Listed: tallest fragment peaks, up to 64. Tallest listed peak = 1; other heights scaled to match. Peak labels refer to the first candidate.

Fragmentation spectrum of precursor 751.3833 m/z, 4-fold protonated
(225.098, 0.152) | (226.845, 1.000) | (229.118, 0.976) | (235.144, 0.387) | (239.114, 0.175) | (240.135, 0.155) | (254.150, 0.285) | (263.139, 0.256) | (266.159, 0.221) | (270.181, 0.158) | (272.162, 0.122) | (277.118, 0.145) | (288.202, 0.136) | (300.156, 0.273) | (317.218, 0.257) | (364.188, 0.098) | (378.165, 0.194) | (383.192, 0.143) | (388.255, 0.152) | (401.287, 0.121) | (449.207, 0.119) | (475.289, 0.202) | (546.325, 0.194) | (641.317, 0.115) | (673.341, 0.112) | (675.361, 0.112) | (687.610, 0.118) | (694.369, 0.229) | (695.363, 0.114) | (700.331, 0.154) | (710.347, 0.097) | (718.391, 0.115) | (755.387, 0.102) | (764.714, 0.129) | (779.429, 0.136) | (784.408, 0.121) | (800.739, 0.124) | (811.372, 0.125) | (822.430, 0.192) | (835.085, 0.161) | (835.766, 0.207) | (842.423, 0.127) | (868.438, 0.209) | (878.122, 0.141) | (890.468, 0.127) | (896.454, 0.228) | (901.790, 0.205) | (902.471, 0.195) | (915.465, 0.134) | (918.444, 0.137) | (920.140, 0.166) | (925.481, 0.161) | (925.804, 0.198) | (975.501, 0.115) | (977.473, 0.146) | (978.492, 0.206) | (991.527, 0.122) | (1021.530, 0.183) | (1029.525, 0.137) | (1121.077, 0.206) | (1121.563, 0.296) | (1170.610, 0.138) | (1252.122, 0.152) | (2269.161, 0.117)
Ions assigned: 317.22 -> y3, 388.26 -> y4, 475.29 -> y5, 546.33 -> y6, 675.36 -> y7, 822.43 -> y8, 1021.53 -> y10, 978.49 -> y18^2, 1252.12 -> y23^2, 835.09 -> y23^3, 901.79 -> y25^3, 925.48 -> y26^3, 229.12 -> b2, 300.16 -> b3, 383.19 -> b4-18, 1029.53 -> b10-18, 272.16 -> a3, 364.19 -> internal TVY, 378.17 -> internal YVD
Best match: DLATVYVDAVKDSGREYVAQFEASALGK
Chance of being right: 0.90
Mods: none; Chemical formula: C133H208N34O45; Monoisotopic mass: 3001.5033 Da; Mass error: +0.3 ppm; Intensity explained: 34%; Backbone bonds with an ion: 11 of 27; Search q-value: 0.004; Taxon: Equus caballus; Order taken from the database: D1-L2, T4-V5, Y6-V10, K11-V18, A19-Q20, L26-K28

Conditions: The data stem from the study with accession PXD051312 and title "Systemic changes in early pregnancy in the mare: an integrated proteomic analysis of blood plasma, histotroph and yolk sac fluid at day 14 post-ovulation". The sample was taken from Equus caballus. Sample conditions: health: non-pregnant; time: day 14 post-ovulation. The protease used was trypsin. Fragmented by HCD.